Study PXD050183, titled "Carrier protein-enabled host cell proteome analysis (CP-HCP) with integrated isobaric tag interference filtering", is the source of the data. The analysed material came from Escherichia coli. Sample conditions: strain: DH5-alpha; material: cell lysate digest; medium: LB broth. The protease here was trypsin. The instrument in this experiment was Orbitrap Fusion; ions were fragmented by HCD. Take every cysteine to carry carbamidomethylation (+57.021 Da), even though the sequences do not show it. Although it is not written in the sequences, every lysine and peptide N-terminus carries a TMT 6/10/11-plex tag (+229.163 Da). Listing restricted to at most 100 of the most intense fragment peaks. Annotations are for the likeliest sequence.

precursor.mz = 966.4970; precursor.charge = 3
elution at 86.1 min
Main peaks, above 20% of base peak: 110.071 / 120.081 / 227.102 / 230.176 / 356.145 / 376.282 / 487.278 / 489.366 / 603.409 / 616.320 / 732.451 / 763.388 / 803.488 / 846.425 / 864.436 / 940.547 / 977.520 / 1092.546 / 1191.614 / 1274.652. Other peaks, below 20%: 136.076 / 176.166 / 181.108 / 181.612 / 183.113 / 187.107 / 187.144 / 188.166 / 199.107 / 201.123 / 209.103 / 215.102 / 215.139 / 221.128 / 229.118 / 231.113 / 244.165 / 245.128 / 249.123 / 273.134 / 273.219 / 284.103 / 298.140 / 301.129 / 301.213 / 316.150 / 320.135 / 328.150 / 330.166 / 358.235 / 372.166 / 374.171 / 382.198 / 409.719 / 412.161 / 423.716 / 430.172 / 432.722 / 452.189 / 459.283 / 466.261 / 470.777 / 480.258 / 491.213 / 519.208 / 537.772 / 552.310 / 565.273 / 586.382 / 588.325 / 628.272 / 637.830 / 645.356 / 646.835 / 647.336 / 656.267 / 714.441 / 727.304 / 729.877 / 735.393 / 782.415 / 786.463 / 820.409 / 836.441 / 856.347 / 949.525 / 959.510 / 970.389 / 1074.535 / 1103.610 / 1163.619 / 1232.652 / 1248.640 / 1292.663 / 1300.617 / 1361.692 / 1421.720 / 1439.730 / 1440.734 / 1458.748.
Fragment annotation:
| m/z | ion |
|---|---|
| 110.071 | Imm-H |
| 120.081 | Imm-F |
| 136.076 | Imm-Y |
| 181.108 | int. HA-28 |
| 183.113 | int. VT-18 |
| 187.107 | int. DV-28 |
| 187.144 | int. TI-28 |
| 199.107 | int. PE-28 |
| 201.123 | int. VT |
| 209.103 | int. HA |
| 215.102 | int. DV |
| 215.139 | int. TI |
| 221.128 | int. FT-28 |
| 227.102 | int. PE |
| 229.118 | int. ID |
| 231.113 | int. FT-18 |
| 245.128 | int. FP |
| 249.123 | int. FT |
| 273.134 | int. YH-28 |
| 273.219 | a1 |
| 298.140 | int. DVT-18 |
| 301.129 | int. YH |
| 301.213 | b1 |
| 316.150 | int. DVT |
| 330.166 | int. TID |
| 356.145 | int. PEE |
| 358.235 | b2 |
| 372.166 | int. YHA |
| 374.171 | int. FPE |
| 376.282 | y1 |
| 412.161 | int. EYH-18 |
| 430.172 | int. EYH |
| 452.189 | int. HAEN |
| 459.283 | a3 |
| 470.777 | y6^2 |
| 487.278 | b3 |
| 489.366 | y2 |
| 519.208 | int. PEEY |
| 552.310 | y7^2 |
| 586.382 | y3-17 |
| 588.325 | a4 |
| 603.409 | y3 |
| 616.320 | b4 |
| 656.267 | int. PEEYH |
| 714.441 | y4-18 |
| 727.304 | int. PEEYHA |
| 729.877 | y10^2 |
| 732.451 | y4 |
| 735.393 | a5 |
| 763.388 | b5 |
| 786.463 | y5-17 |
| 803.488 | y5 |
| 836.441 | a6 |
| 846.425 | b6-18 |
| 864.436 | b6 |
| 940.547 | y6 |
| 949.525 | a7 |
| 959.510 | b7-18 |
| 977.520 | b7 |
| 1074.535 | b8-18 |
| 1092.546 | b8 |
| 1103.610 | y7 |
| 1163.619 | a9 |
| 1191.614 | b9 |
| 1232.652 | y8 |
| 1274.652 | b10-18 |
| 1292.663 | b10 |
| 1361.692 | y9 |
| 1421.720 | b11-18 |
| 1439.730 | b11 |
| 1440.734 | y10-18 |
| 1458.748 | y10 |
Putative IDs:
1. AGEEFTIDVTFPEEYHAENLK, probability 99%
Mods: only the fixed ones | Chemical formula: C126[13C]8H199N27[15N]2O42 | Precursor error: +5.4 ppm | Explained intensity: 84% | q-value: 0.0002 | Protein match: Trigger factor (tig, P0A851) | Protein's organism: Escherichia coli | Precursor neutral mass: 2896.469 Da